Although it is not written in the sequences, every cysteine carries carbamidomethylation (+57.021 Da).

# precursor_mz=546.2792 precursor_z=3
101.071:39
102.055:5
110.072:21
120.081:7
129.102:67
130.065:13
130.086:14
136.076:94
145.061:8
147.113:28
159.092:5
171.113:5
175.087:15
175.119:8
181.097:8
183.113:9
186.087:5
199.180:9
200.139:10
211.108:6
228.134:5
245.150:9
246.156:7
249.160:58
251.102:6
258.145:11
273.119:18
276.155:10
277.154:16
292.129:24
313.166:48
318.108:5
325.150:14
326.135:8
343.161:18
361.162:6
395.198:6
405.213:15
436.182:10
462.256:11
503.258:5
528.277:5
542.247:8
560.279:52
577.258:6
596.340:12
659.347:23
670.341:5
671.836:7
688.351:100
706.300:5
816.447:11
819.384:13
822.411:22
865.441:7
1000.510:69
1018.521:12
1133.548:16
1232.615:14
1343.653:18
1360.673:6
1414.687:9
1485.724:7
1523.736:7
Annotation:
  688.351 y6
  136.076 immonium Y
  1000.510 y8-H2O
  129.102 y1-H2O
  249.160 a2
  101.071 immonium Q
  147.113 y1
  292.129 YQ internal
  1343.653 b11-H2O
  343.161 QVD internal
  277.154 b2
  1133.548 y9
  405.213 b3
  1232.615 y10
  130.086 y1-NH3
  1018.521 y8
  258.145 y2-H2O
  816.447 y7
  462.256 y4
  200.139 QV-CO internal
  276.155 y2
  542.247 PESVE internal
  671.836 y11-H2O^2
  1523.736 y12
  1360.673 y11
  228.134 QV internal
  159.092 immonium W
  670.341 y6-H2O
  102.055 immonium E
  318.108 DW[Oxidation] internal
ID: LYQVDW[Oxidation]KPESVEK (90%)
Mods: oxidation on W6 | Theoretical neutral mass: 1635.8144 Da | Intensity explained: 63% | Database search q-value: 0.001

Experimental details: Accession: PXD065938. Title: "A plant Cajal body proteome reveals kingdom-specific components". The sample comes from Nicotiana benthamiana. Recorded for this sample: material: leaf; extract: streptavidin-enriched biotinylated proteins; treatment: biotin labelling; method: Q Exactive HF, top7; pooled peak list. Protease for the digest: trypsin. Where isotope peaks gave a fragment's charge, it was converted to its singly charged m/z.